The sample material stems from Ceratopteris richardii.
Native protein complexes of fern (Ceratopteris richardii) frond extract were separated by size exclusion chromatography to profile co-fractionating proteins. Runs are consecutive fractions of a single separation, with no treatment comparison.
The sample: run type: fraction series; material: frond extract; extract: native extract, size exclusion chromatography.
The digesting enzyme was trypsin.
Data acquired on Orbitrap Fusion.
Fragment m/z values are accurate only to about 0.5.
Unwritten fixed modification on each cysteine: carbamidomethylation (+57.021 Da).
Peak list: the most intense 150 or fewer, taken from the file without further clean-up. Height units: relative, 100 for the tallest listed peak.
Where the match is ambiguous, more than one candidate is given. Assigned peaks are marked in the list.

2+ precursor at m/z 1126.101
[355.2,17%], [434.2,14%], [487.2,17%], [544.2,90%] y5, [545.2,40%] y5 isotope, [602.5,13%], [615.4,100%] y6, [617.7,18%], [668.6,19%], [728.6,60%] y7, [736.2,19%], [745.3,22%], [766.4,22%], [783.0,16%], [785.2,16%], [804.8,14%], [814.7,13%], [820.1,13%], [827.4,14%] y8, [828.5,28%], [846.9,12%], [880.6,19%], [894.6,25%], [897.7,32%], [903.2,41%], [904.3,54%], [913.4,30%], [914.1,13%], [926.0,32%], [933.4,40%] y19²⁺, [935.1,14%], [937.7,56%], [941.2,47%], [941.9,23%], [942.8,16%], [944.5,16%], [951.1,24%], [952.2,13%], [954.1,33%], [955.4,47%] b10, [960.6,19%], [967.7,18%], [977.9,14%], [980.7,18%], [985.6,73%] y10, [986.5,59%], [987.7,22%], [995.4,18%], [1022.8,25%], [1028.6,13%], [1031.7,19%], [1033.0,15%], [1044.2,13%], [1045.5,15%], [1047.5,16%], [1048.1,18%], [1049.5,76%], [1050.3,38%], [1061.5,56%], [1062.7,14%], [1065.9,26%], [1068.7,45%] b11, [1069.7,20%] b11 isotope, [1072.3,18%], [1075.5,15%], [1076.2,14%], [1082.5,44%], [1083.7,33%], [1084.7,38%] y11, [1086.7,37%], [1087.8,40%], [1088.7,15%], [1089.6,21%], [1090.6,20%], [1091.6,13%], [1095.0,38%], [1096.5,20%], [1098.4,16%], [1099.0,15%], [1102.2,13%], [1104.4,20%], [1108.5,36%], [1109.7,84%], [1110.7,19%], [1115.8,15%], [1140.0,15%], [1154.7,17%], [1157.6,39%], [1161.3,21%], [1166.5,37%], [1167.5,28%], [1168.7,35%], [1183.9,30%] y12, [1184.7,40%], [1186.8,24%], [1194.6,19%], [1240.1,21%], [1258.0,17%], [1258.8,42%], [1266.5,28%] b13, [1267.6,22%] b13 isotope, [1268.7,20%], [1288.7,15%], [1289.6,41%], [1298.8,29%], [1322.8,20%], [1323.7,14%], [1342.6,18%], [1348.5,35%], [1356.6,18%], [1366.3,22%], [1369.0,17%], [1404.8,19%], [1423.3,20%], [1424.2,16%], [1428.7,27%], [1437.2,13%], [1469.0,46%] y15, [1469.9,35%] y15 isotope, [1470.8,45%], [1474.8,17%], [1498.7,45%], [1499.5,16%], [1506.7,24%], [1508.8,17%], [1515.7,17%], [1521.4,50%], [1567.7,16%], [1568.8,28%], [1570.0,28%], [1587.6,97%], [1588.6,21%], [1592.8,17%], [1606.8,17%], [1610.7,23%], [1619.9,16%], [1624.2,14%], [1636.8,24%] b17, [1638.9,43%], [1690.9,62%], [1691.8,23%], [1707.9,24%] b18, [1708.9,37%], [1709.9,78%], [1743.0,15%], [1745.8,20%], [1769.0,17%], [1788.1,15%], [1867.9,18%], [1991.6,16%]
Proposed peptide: TGLDPAEVGDIVVGTVLAPGSQR, fairly high
Mods: none; Molecular formula: C97H163N27O34; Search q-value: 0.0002; Species: Ceratopteris richardii; Residues the ladder does not order: T1-D4, P5-V8, G9-D10, G14-T15, P19-R23